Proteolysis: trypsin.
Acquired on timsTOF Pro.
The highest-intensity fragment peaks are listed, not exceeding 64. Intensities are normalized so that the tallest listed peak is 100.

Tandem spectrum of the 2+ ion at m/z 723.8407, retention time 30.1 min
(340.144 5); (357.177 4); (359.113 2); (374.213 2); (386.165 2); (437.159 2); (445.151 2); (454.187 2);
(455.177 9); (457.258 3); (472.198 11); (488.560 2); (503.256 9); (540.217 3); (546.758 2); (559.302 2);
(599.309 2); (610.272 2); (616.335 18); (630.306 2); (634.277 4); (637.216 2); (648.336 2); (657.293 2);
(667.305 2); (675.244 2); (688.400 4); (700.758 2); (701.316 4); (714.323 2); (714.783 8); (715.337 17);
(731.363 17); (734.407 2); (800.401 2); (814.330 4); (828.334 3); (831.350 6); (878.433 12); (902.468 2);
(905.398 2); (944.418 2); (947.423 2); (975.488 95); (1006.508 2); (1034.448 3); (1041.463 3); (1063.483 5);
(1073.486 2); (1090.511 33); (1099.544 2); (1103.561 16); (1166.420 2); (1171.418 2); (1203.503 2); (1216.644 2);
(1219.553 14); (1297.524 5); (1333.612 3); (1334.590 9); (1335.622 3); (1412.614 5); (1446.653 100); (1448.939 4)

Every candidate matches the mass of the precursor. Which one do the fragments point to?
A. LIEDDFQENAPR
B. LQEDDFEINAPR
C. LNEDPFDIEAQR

C
Number of matched b and y ions: 3 for A, 3 for B and 16 for C.

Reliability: high
Assignments:
340.144  b3-NH3
357.177  b3
374.213  y3
454.187  b4-H2O
455.177  b4-NH3
472.198  b4
503.256  y4
599.309  y5-NH3
610.272  y10++
616.335  y5
667.305  y11++
715.337  precursor-NH3++
731.363  y6
814.330  b7-NH3
831.350  b7
878.433  y7
944.418  b8
975.488  y8
1073.486  b9
1090.511  y9
1219.553  y10
1333.612  y11